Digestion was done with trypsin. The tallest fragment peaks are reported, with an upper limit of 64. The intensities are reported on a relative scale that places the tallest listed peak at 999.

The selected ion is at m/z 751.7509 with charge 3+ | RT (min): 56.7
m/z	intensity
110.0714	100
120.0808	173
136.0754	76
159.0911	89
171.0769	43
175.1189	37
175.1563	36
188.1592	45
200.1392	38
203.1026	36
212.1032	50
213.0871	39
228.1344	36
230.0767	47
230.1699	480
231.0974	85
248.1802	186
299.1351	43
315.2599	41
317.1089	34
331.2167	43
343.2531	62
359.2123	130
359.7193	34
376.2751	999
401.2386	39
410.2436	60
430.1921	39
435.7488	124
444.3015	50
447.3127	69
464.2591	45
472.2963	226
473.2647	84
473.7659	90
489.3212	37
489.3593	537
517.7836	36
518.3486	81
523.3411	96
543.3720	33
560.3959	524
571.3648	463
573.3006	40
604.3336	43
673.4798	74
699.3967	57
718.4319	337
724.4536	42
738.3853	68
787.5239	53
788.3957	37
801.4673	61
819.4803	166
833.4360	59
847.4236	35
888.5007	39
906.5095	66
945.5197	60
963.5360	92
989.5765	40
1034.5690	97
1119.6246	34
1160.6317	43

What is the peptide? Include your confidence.
[TMT6plex]-EIVFTSGATESDNLAIK[TMT6plex], probability 0.99

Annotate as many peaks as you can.
120.0808	imm. F
200.1392	internal-NL-CO
203.1026	internal-TE-CO
213.0871	internal-TE-H2O
228.1344	internal-NL
230.0767	internal-DN
230.1699	tag ion
231.0974	internal-TE
317.1089	internal-SDN
331.2167	a1
359.2123	b1
376.2751	y1
430.1921	internal-SDNL
444.3015	a2
472.2963	b2
489.3593	y2
543.3720	a3
560.3959	y3
571.3648	b3
673.4798	y4
718.4319	b4
787.5239	y5
801.4673	b5-H2O
819.4803	b5
833.4360	y14-NH3^2
888.5007	b6-H2O
906.5095	b6
945.5197	b7-H2O
963.5360	b7
989.5765	y7
1034.5690	b8

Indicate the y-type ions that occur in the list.
y1, y2, y3, y4, y5 and y7.

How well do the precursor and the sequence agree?
The calculated m/z comes out at 751.7508, for an error of +0.1 ppm.

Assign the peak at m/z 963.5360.
Identity of m/z 963.5360: b7 - the first 7 residues (EIVFTSG), charge 1+.

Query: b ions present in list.
b1, b2, b3, b4, b5, b6, b7 and b8.